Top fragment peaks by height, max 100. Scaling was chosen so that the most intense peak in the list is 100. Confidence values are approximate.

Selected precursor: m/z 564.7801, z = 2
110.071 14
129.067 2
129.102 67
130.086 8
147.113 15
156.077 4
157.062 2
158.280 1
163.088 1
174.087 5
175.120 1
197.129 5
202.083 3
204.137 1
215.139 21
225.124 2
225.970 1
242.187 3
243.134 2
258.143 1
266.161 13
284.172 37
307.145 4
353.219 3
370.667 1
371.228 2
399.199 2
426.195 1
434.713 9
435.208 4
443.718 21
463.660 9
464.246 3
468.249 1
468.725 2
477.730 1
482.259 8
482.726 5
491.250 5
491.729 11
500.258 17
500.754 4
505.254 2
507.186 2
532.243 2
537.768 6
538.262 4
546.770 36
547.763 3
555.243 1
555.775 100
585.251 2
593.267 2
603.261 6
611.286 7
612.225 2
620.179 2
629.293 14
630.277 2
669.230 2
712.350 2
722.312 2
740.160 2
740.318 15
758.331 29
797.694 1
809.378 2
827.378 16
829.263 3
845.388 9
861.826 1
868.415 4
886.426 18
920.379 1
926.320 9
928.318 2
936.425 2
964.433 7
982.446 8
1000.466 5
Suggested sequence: ELKEETDHK (prob. 0.99)
Molecular formula: C47H77N13O19 | Calculated monoisotopic mass: 1127.5459 Da | Cleavages seen: 7 of 8 | Neutral mass: 1127.546 Da
Peak identities: 147.113: y1 +K | 284.172: y2 +H | 399.199: y3 +D | 629.293: y5 +ET | 758.331: y6 +E | 886.426: y7 +K | 443.718: y7(2+) | 500.258: y8(2+) +L | 243.134: b2 +EL | 371.228: b3 +K | 845.388: b7 | 982.446: b8 +H | 491.729: b8(2+) | 129.102: y1-H2O | 130.086: y1-NH3 | 266.161: y2-H2O | 740.318: y6-H2O | 370.667: y6-H2O(2+) | 868.415: y7-H2O | 434.713: y7-H2O(2+) | 435.208: y7-NH3(2+) | 491.250: y8-H2O(2+) | 225.124: b2-H2O | 353.219: b3-H2O | 482.259: b4-H2O | 712.350: b6-H2O | 827.378: b7-H2O | 964.433: b8-H2O | 482.726: b8-H2O(2+) | 215.139: a2 | 555.775: precursor-H2O(2+) | 242.187: internal LK | 258.143: internal KE | 110.071: imm H

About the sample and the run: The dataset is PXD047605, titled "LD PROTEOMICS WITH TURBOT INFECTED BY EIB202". organism=Scophthalmus maximus. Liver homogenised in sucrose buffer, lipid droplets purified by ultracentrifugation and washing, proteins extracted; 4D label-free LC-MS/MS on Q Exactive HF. Experimental condition: material: liver lipid droplets; time: 48 hours post-injection; treatment: PBS injection (control). The peptides come from proteins digested with trypsin. Instrument used: Q Exactive HF. Fragmentation used: HCD.